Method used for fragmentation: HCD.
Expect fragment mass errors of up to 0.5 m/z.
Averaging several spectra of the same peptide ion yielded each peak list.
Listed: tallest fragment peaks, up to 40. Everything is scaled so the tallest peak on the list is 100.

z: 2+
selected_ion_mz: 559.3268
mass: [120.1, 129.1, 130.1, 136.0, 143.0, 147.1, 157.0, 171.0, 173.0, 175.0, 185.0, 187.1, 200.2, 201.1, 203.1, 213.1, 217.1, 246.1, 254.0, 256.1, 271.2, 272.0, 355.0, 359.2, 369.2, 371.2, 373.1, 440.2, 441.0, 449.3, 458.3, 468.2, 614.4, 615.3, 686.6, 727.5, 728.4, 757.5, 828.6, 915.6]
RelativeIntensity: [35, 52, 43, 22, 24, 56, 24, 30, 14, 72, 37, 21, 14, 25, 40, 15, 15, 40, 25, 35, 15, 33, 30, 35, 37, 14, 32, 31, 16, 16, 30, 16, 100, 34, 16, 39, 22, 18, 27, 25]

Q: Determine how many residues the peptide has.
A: 11 amino acid residues.

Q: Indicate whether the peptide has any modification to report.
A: No modifications to list.

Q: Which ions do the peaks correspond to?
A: y1-H2O at 129.1, y1 at 147.1, a2 at 175.0, b2-H2O at 185.0, b2 at 203.1, y2 at 246.1, b3-H2O at 272.0, y3 at 359.2, b4-H2O at 373.1, y9-H2O 2+ at 449.3, y4 or y9 2+ at 458.3, y6 at 614.4, y6 iso1 at 615.3, y7 at 727.5, y7 iso1 at 728.4, y8 at 828.6, y9 at 915.6

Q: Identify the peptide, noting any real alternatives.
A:
* DSSTLGVVIVK (prob. 0.99)

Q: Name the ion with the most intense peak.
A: The peak at m/z 614.4 comes from y6, that is, the last 6 residues (GVVIVK), charge 1+.

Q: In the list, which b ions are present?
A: b2.